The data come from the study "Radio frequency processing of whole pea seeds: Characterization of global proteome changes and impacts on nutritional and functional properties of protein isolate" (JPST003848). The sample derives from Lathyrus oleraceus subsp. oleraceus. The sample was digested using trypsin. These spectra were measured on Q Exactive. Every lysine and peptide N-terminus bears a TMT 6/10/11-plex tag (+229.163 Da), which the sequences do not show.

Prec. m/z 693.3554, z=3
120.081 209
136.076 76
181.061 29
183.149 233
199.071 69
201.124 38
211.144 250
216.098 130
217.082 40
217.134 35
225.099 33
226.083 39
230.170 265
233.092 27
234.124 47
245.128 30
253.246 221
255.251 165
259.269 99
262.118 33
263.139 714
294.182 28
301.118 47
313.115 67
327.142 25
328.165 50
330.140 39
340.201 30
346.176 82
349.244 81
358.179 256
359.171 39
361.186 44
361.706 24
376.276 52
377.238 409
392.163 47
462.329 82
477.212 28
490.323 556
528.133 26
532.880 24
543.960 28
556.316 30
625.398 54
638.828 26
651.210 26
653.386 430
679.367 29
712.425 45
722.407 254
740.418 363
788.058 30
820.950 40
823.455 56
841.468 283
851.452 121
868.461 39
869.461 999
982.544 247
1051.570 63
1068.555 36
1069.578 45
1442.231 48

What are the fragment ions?
- 120.081: Imm-F
- 136.076: Imm-Y
- 183.149: int. PI-CO
- 199.071: int. SE-H2O
- 201.124: int. IS
- 211.144: int. PI
- 216.098: int. SQ
- 217.082: int. SE
- 230.170: cleaved tag
- 234.124: int. NF-CO
- 245.128: y2-H2O
- 262.118: int. NF
- 263.139: y2
- 330.140: int. SQN
- 346.176: y3-CH4SO
- 349.244: a1
- 358.179: int. PIM[Oxidation]
- 359.171: int. NFP
- 377.238: b1
- 392.163: y3-H2O
- 462.329: a2
- 477.212: int. SQNF
- 490.323: b2
- 556.316: y5-CH4SO
- 653.386: b3
- 712.425: a4
- 722.407: b4-H2O
- 740.418: b4
- 841.468: a5
- 851.452: b5-H2O
- 869.461: b5
- 982.544: b6
- 1051.570: b7-H2O
- 1069.578: b7

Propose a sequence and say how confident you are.
FIYSEISQNFPIM[Oxidation]PF [good]